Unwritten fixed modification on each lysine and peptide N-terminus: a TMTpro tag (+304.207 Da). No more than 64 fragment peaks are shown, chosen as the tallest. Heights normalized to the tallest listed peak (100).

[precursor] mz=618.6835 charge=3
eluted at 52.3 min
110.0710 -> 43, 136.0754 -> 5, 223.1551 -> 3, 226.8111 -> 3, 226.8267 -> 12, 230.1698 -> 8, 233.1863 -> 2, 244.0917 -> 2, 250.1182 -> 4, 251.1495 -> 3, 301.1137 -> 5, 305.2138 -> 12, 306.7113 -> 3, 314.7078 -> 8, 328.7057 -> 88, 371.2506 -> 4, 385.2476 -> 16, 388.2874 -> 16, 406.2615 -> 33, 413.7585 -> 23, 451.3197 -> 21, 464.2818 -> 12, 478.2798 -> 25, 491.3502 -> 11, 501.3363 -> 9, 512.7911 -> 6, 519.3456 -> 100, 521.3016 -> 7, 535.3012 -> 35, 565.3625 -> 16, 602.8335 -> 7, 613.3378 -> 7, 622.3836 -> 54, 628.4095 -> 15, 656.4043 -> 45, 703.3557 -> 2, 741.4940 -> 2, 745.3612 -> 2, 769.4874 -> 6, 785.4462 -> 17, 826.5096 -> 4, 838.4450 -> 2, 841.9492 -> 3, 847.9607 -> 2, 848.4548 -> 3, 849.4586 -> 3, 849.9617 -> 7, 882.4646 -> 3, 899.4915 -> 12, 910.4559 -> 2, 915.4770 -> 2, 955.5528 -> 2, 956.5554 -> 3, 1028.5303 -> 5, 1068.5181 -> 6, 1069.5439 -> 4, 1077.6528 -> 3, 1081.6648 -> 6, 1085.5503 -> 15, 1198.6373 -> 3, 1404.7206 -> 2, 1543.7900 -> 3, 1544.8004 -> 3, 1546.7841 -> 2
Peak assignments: 451.3197 = y1 | 565.3625 = y2 | 622.3836 = y3 | 785.4462 = y4 | 899.4915 = y5 | 1028.5303 = y6 | 1085.5503 = y7 | 1198.6373 = y8 | 406.2615 = b1 | 519.3456 = b2 | 656.4043 = b3 | 328.7057 = b3 2+ | 769.4874 = b4 | 385.2476 = b4 2+ | 826.5096 = b5 | 413.7585 = b5 2+ | 955.5528 = b6 | 478.2798 = b6 2+ | 535.3012 = b7 2+ | 882.4646 = y5-NH3 | 1068.5181 = y7-NH3 | 501.3363 = b2-H2O | 491.3502 = a2 | 628.4095 = a3 | 741.4940 = a4 | 223.1551 = int. IH-CO | 244.0917 = int. EN | 251.1495 = int. IH | 301.1137 = int. GEN | 110.0710 = immonium H | 136.0754 = immonium Y | 305.2138 = cleaved tag | 956.5554 = b6 isotope
Putative IDs: {"TIHLGENYGNK": "confident"}
Modified residues: only the fixed ones | Molecular formula: C70[13C]14H134N18[15N]4O24 | Explained intensity: 81% | Backbone bonds with an ion: 10 of 10 | Measured neutral mass: 1853.029 Da | Order not fixed by the main ion series: none

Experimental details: Proteolysis was carried out with trypsin. Spectra were acquired on Orbitrap Fusion Lumos.